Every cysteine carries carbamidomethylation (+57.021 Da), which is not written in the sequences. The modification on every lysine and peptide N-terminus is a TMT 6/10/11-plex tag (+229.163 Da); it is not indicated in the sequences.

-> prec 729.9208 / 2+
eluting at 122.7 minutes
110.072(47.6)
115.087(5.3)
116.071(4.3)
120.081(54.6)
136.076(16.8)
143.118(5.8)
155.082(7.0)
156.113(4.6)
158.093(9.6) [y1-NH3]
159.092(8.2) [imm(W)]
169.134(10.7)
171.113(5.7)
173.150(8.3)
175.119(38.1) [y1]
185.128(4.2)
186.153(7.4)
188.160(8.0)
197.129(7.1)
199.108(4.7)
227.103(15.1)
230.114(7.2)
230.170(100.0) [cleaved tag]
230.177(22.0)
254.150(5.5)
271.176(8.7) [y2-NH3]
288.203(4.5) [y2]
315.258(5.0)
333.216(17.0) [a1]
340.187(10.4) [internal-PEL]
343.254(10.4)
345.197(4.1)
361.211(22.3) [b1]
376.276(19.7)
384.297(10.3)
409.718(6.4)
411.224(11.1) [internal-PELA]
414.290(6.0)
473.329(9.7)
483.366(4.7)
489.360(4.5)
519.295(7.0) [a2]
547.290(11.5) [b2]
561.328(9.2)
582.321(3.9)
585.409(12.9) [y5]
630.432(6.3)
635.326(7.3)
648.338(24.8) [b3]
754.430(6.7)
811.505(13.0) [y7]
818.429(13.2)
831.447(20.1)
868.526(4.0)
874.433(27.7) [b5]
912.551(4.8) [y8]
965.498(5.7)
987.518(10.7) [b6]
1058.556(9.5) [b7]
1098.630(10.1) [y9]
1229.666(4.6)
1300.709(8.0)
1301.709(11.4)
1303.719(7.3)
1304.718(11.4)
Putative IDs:
#1 MWTPELAILR (very strong)
Modified residues: only the fixed ones
Theoretical neutral mass: 1457.8267 Da
Precursor mass error: +0.2 ppm
Explained intensity: 44%
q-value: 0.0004
Observed mass: 1457.827 Da
Residues the ladder does not order: P4-E5

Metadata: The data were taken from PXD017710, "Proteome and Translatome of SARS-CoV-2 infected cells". The sample was taken from Homo sapiens. The protease used was trypsin. The mass spectrometer used was Q Exactive HF, with HCD as the fragmentation method.